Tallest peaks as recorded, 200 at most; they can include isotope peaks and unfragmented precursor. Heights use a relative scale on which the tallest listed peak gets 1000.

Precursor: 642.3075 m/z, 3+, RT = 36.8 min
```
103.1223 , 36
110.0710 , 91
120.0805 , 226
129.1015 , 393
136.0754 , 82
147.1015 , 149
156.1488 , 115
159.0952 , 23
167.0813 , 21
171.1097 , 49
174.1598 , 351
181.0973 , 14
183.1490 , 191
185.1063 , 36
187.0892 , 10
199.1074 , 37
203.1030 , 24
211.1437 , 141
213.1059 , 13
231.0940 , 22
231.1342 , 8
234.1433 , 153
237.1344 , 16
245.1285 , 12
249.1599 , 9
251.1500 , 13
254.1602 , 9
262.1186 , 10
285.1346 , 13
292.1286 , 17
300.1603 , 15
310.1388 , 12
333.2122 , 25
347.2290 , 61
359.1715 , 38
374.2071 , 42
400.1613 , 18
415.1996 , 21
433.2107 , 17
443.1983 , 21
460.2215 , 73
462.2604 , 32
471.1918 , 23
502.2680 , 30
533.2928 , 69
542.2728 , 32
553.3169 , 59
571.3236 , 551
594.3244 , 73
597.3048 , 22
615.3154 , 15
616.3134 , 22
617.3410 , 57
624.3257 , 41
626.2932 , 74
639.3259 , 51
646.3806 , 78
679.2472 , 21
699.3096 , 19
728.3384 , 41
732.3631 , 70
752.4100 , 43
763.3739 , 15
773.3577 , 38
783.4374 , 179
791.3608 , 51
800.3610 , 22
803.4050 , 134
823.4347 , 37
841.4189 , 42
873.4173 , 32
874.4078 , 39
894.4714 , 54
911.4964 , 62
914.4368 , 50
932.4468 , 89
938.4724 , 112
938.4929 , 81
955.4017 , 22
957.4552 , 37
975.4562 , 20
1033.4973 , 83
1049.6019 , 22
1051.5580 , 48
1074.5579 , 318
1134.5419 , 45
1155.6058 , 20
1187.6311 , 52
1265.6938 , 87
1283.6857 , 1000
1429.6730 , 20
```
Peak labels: 234.1433: y2 +SK | 333.2122: y3 +V | 617.3410: y5 +FH | 732.3631: y6 +D | 803.4050: y7 +A | 932.4468: y8 +E | 1033.4973: y9 +T | 1134.5419: y10 +T | 199.1074: b2 +TP | 460.2215: b4 +FN | 791.3608: b7 +PSF | 129.1015: y1-H2O | 914.4368: y8-H2O | 181.0973: b2-H2O | 443.1983: b4-NH3 | 626.2932: b6-H2O | 773.3577: b7-H2O | 874.4078: b8-H2O | 975.4562: b9-H2O | 171.1097: a2 | 763.3739: a7 | 359.1715: PFN internal | 400.1613: DFH internal | 433.2107: PSFT internal | 110.0710: imm. H | 120.0805: imm. F
Sequence: TPFNPSFTTEADFHVSK (0.99)
Mods: none; Formula: C88H125N21O28; Cleavages seen: 10 of 16; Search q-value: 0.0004; Observed mass: 1923.901 Da; Stretches of unproven order: T1-P2, F3-N4, P5-F7, F13-H14, S16-K17

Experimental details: Proteins were subjected to digestion with trypsin.